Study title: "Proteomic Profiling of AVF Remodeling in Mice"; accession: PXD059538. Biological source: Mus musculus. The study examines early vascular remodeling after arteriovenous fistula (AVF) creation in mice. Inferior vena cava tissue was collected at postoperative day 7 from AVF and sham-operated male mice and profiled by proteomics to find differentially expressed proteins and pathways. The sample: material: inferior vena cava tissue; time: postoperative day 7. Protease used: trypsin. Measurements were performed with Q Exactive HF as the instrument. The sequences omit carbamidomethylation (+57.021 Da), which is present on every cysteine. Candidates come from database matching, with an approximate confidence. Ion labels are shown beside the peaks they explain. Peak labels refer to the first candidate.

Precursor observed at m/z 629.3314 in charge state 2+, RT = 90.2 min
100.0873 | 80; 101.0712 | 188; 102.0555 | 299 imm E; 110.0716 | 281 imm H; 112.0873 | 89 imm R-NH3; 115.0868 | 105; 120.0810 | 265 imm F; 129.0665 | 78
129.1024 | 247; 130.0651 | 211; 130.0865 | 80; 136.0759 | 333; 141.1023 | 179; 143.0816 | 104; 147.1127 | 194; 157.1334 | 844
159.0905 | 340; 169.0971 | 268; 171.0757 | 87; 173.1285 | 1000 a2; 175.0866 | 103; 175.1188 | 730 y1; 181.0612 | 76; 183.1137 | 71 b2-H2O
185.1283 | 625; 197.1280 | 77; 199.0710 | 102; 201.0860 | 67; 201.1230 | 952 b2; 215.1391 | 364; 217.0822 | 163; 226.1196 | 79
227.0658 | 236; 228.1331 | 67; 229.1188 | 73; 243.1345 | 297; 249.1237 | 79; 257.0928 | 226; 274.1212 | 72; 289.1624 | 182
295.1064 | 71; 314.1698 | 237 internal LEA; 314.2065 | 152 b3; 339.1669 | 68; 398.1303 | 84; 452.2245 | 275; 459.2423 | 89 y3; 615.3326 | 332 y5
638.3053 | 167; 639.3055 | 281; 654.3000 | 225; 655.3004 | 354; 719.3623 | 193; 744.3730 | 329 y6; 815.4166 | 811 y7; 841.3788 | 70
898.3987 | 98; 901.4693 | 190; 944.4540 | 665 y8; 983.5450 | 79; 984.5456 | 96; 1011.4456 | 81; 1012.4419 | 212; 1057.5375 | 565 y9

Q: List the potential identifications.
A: SILEAEGVFHR
Assignment confidence: 0.99

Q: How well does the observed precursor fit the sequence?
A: We calculate m/z 629.3329, so the error is -2.5 ppm.

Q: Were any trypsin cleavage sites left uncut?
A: Missed cleavages: none.

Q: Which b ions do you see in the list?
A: b2 and b3.